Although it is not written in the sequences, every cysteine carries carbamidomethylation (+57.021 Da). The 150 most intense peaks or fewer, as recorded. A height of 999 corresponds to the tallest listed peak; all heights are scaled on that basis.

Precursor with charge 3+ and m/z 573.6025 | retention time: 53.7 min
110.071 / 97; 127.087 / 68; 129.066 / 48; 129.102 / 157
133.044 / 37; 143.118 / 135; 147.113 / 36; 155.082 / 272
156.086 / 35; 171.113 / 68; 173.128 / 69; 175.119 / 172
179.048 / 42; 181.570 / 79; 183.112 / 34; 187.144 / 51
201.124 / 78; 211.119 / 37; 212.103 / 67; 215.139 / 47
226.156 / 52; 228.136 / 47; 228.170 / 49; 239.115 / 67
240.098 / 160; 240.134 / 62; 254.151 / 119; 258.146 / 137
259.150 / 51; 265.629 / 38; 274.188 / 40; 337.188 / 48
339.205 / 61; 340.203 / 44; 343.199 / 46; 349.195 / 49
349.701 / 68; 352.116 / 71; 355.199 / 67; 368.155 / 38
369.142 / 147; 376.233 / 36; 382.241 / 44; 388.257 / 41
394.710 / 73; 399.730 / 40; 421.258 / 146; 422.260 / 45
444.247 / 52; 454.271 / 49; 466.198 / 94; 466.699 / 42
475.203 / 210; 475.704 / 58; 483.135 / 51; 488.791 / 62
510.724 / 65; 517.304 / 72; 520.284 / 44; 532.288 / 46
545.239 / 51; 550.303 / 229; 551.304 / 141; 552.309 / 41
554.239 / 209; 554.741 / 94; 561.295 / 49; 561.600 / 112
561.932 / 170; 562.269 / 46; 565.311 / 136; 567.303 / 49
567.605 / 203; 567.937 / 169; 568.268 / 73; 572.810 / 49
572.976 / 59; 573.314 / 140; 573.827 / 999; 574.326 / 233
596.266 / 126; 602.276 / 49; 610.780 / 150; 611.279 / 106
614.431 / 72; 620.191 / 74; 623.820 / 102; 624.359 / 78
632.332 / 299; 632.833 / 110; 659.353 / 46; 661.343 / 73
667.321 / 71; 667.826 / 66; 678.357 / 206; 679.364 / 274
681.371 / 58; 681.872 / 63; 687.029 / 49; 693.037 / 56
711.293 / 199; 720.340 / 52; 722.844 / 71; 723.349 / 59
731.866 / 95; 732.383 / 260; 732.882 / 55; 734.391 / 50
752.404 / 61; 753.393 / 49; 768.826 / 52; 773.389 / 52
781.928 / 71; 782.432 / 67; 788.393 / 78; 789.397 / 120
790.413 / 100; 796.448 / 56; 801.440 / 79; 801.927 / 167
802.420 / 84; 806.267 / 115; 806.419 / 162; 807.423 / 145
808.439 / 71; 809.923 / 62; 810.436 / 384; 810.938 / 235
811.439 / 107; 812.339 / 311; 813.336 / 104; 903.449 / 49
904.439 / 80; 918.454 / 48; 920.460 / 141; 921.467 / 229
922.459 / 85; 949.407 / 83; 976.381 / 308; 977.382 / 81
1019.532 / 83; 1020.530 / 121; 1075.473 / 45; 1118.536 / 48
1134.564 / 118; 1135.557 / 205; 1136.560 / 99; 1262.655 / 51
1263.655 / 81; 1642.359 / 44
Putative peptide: QQELLSAHTDFCNR
Confidence: near certain
Alternative assignments: -
Mods: only the fixed ones; Molecular formula: C71H111N23O25S; Error: +0.8 ppm; Explained intensity: 23%; Bond coverage: 9 of 13; Protein match: E3 ubiquitin-protein ligase ZNF598 (ZNF598, Q86UK7); Species: Homo sapiens; Precursor neutral mass: 1717.786 Da; Order not shown by the fragments: Q1-E3, F11-N13
Marked peaks:
175.119: y1
596.266: y4
711.293: y5
812.339: y6
949.407: y7
475.203: y7++
510.724: y8++
554.239: y9++
610.780: y10++
667.321: y11++
466.198: y7-H2O++
545.239: y9-H2O++
602.276: y10-NH3++
722.844: y12-H2O++
239.115: b2-H2O
240.098: b2-NH3
368.155: b3-H2O
369.142: b3-NH3
681.371: b6-H2O
752.404: b7-H2O
753.393: b7-NH3
567.605: parent-H2O+++
110.071: imm(H)
133.044: imm(C(cam))
466.699: y7-H2O++ isotope
475.704: y7++ isotope
554.741: y9++ isotope
567.937: parent-H2O+++ isotope
568.268: parent-H2O+++ 2nd isotope
611.279: y10++ isotope
667.826: y11++ isotope
723.349: y12-H2O++ isotope
813.336: y6 isotope
Further peaks fit a co-eluting peptide: PGVTVKDVNQQEFVR (3+, m/z 572.64): b2 155.082, b3 254.151, y2 274.188, b4 355.199, y3 421.258, b5 454.271, y4 550.303, y5 678.357, y6 806.419, y7 920.460, y8 1019.532, y9 1134.564, y10 1262.655

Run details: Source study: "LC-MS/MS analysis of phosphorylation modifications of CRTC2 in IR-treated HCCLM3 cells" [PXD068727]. The biological material was derived from Homo sapiens. Recorded for this sample: strain: HCCLM3; material: cells; treatment: ionizing irradiation; extract: CRTC2 pull-down, tryptic digest. The digestion used trypsin. Mass spectrometer Orbitrap Eclipse, fragmentation HCD.